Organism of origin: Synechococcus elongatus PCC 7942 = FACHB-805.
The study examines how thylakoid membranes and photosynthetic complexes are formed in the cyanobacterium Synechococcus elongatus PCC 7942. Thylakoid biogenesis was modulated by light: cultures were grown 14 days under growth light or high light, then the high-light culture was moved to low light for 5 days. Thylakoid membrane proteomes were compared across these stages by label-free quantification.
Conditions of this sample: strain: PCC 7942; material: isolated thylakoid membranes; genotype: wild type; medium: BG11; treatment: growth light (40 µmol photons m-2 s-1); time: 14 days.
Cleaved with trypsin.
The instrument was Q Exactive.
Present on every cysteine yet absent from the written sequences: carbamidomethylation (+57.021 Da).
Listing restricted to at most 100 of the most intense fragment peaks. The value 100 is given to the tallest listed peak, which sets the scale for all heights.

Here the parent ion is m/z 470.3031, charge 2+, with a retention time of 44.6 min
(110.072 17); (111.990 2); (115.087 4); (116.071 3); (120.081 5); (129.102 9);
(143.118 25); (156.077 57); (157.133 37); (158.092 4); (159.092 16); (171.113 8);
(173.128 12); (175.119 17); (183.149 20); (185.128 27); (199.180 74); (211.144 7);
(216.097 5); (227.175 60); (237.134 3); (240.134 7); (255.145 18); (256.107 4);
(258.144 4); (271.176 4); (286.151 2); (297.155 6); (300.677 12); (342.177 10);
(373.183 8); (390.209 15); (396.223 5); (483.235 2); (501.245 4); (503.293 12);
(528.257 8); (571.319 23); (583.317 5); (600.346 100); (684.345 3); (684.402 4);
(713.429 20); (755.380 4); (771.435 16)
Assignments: 158.092 [y1-NH3], 175.119 [y1], 183.149 [int(IP-CO)], 199.180 [a2], 211.144 [int(IP)], 216.097 [int(SQ)], 227.175 [b2], 286.151 [y2-NH3], 300.677 [y5²⁺], 373.183 [y3-NH3], 390.209 [y3], 503.293 [y4], 583.317 [y5-NH3], 600.346 [y5], 713.429 [y6]
First choice: ILIPISQR (99%)
PTMs: none
Elemental formula: C43H78N12O11
Precursor mass error: +0.4 ppm
Backbone bonds with an ion: 5 of 7
Order not fixed by the main ion series: S6-Q7
Probably mixed in: IAAGVWSVH/2 at m/z 470.26, with 156.077 [y1], 185.128 [b2], 255.145 [y2], 342.177 [y3], 528.257 [y4], 684.345 [y6], 755.380 [y7]